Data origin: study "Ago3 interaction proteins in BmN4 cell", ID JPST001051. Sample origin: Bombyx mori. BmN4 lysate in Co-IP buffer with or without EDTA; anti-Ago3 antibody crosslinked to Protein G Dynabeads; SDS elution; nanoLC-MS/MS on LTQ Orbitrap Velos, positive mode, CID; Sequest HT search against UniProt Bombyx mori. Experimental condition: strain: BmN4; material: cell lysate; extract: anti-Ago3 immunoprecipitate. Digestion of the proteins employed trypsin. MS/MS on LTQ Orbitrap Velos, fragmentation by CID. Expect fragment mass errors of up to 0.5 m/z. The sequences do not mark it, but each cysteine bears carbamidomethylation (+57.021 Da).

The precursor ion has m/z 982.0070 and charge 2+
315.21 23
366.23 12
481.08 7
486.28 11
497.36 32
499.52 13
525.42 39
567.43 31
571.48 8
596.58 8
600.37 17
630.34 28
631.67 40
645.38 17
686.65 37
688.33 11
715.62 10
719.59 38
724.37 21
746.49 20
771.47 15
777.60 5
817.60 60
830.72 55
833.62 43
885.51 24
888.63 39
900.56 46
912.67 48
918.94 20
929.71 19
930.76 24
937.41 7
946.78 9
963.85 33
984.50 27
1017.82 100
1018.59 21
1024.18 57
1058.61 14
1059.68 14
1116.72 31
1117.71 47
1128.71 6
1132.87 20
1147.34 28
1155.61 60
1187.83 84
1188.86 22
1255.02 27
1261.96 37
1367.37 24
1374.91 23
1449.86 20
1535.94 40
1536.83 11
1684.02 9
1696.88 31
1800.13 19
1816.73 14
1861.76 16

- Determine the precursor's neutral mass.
  Take the m/z, subtract 1.00728, multiply what remains by 2, and you get 1961.999 Da.

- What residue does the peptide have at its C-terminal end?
  Lysine, symbol K.

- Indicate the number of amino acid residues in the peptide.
  Residues: 18.

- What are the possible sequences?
  - ISNLSNFAVEADIDDLVK: almost certain

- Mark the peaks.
  817.60 y7, 888.63 y8, 1017.82 y9, 1116.72 y10, 1187.83 y11, 1535.94 y14, 315.21 b3, 946.78 b9, 1374.91 b13, 571.48 y5-H2O, 497.36 b5-H2O, 929.71 b9-NH3, 1058.61 b10-NH3, 1128.71 b11-H2O, 1800.13 b17-NH3, 1188.86 y11 iso1, 1536.83 y14 iso1

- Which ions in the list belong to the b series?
  b3, b9 and b13.

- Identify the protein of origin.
  Eukaryotic translation initiation factor 3 subunit G (eIF3-S4, Q1HE00), residues 196 to 213.

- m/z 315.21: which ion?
  The signal at m/z 315.21 corresponds to b3, namely the first 3 residues (ISN), charge 1+.